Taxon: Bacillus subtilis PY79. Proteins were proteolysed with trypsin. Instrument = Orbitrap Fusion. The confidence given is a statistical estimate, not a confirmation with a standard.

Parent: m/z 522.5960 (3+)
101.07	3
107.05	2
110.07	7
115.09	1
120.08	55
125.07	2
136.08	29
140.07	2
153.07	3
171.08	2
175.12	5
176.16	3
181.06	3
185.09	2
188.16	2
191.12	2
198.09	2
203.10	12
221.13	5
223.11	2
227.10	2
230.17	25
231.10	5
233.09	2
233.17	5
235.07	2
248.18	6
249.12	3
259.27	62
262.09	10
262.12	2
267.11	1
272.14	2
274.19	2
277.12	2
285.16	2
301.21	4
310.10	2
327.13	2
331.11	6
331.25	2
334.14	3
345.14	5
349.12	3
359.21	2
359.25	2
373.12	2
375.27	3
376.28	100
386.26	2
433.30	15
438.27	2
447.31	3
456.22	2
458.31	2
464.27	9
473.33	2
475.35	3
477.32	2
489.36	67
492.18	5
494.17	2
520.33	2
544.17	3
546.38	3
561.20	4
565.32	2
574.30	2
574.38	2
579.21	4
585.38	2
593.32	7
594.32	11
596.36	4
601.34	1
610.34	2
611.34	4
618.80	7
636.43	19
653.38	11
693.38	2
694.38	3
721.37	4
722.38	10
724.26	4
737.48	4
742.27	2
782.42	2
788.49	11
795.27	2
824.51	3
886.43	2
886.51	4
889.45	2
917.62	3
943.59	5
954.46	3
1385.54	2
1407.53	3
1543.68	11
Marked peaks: 120.08 (imm(F)), 136.08 (imm(Y)), 203.10 (a(2)), 221.13 (int. TF-CO), 230.17 (whole tag), 231.10 (b(2)), 235.07 (int. M[Oxidation]S), 249.12 (int. TF), 262.09 (int. NM[Oxidation]), 327.13 (b(3)-H2O), 331.11 (int. NM[Oxidation]S-H2O), 345.14 (b(3)), 349.12 (int. NM[Oxidation]S), 359.25 (y(1)-NH3), 376.28 (y(1)), 489.36 (y(2)), 492.18 (b(4)), 561.20 (b(5)-H2O), 579.21 (b(5)), 636.43 (y(3)), 724.26 (b(6)-H2O), 737.48 (y(4)), 742.27 (b(6)), 824.51 (y(5))
Peptide matches:
1) TENM[Oxidation]SYSTFIK[TMT6plex] (prob. 99%)
Modifications: oxidation on M4 and a TMT 6/10/11-plex tag on K11
Chemical formula: C66[13C]4H109N14[15N]O23S
Theoretical neutral mass: 1564.7646 Da
Precursor error: +1.0 ppm
Intensity explained: 54%
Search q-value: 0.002
Neutral mass: 1564.766 Da
Residues whose order the peaks leave open: T1-E2